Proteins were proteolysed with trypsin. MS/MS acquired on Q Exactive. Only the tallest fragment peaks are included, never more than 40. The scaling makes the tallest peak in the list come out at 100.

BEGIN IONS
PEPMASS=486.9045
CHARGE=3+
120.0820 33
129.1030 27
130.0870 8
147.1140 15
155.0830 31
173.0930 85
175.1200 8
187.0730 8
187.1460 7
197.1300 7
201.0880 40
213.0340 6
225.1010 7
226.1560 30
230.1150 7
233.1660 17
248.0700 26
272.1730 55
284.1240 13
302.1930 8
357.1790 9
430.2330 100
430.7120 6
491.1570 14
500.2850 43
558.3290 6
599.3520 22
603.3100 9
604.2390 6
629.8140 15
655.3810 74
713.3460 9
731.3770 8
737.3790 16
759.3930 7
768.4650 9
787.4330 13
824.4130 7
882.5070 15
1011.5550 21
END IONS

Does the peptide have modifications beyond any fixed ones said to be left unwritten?
Yes, the peptide carries carbamidomethylation on C4.

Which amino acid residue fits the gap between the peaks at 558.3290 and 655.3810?
A gap of 97.0520 fits proline (P), residue mass 97.0528.

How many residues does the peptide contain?
Number of residues: 13.

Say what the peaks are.
147.1140 is y1 +K | 430.2330 is y4 +PGE | 558.3290 is y5 +K | 655.3810 is y6 +P | 768.4650 is y7 +L | 882.5070 is y8 +N | 1011.5550 is y9 +E | 629.8140 is y11^2 +SC(cam) | 201.0880 is b2 +AE | 129.1030 is y1-H2O | 130.0870 is y1-NH3 | 173.0930 is a2 | 155.0830 is int PG | 187.0730 is int GE | 226.1560 is int PK | 248.0700 is int SC(cam) | 284.1240 is int PGE | 357.1790 is int ENL | 491.1570 is int SC(cam)EN

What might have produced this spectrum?
AESC(cam)ENLPKPGEK (very high, 99%)

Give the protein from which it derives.
Leucine--tRNA ligase, cytoplasmic (At1g09620, F4I116), residues 33 to 45 (other genes whose proteins hold it: 4).

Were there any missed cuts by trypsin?
None.

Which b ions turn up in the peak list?
b2.